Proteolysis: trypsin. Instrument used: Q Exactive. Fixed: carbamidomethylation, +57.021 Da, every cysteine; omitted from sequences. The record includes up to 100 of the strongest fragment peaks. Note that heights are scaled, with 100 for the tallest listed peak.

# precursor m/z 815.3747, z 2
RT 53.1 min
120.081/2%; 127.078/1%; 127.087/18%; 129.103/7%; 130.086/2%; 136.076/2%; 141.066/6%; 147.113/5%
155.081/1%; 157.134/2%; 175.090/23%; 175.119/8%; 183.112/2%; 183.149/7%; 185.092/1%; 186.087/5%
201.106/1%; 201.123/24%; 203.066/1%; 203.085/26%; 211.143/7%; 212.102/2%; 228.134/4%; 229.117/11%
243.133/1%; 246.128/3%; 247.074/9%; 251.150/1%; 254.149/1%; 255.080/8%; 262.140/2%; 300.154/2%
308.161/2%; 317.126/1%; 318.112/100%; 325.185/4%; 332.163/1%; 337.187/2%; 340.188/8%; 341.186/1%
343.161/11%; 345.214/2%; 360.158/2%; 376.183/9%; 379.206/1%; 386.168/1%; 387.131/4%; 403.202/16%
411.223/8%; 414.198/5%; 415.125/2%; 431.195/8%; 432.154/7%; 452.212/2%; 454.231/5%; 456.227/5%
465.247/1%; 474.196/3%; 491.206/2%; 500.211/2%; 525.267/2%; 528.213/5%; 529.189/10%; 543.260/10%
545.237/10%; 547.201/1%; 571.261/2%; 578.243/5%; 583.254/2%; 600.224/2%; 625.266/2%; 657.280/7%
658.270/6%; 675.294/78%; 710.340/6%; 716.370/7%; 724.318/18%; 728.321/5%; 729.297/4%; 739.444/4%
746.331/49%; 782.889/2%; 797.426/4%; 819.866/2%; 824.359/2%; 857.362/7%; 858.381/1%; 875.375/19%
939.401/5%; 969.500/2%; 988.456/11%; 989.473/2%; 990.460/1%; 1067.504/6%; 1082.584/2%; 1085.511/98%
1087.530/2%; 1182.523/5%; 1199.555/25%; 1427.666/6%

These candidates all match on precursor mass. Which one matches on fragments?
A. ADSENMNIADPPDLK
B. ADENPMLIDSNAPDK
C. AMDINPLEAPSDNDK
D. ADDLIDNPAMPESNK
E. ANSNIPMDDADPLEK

C (AMDINPLEAPSDNDK).

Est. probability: 0.99
Fragment assignments: y1-H2O at 129.103, y1-NH3 at 130.086, y1 at 147.113, a2 at 175.090, internal PL-CO at 183.149, internal PS at 185.092, internal DI-CO at 201.123, internal SD at 203.066, b2 at 203.085, internal PL at 211.143, internal NP at 212.102, internal IN at 228.134, internal DI at 229.117, internal LE at 243.133, internal MD at 247.074, y2 at 262.140, b3 at 318.112, internal INP at 325.185, internal PLE at 340.188, internal DIN at 343.161, internal MDI at 360.158, y3 at 376.183, a4 at 403.202, internal PLEA at 411.223, b4 at 431.195, internal NPLE at 454.231, y4 at 491.206, b5-NH3 at 528.213, internal PSDND at 529.189, y10++ at 543.260, b5 at 545.237, y5 at 578.243, b6-NH3 at 625.266, y6-H2O at 657.280, y6-NH3 at 658.270, y6 at 675.294, y7-H2O at 728.321, y7 at 746.331, y8-H2O at 857.362, y8 at 875.375, y9 at 988.456, y10-H2O at 1067.504, y10 at 1085.511, y11-NH3 at 1182.523, y11 at 1199.555, y13 at 1427.666